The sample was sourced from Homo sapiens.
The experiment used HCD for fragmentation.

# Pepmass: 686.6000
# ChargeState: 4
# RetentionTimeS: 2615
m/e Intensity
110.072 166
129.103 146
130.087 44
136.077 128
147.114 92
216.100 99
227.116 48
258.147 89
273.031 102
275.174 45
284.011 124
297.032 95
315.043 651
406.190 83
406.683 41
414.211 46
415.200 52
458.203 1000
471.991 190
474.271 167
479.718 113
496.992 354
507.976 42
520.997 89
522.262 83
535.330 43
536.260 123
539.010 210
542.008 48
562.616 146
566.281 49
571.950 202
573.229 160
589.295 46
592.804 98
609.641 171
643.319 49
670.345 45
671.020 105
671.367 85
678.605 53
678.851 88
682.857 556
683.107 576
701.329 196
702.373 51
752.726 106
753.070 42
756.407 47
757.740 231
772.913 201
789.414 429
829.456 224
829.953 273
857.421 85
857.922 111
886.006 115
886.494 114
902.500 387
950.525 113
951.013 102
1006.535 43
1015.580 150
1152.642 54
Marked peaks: 110.072 = H immonium; 129.103 = y1-H2O; 130.087 = y1-NH3; 136.077 = Y immonium; 147.114 = y1; 258.147 = y2-NH3; 275.174 = y2; 474.271 = y4; 589.295 = y5; 682.857 = y12-NH3²⁺; 702.373 = y6; 757.740 = y19³⁺; 772.913 = y13²⁺; 789.414 = y7; 829.456 = y14²⁺; 829.953 = y14²⁺ M+1; 886.006 = y15²⁺; 902.500 = y8; 950.525 = y16²⁺; 1015.580 = y9; 1152.642 = y10
Candidates:
  REWDKQEILYQTHLISLDAQQK with an M+1 precursor (confidence 0.65)
  REWDKQ(deam)EILYQTHLISLDAQQK (confidence 0.20)
A deamidated peptide is hard to tell from a heavier isotope of the unmodified one.
Protein: Deuterosome assembly protein 1 (DEUP1, Q05D60); Protein positions: 151-172; Observed mass: 2742.371 Da (M+1 peak)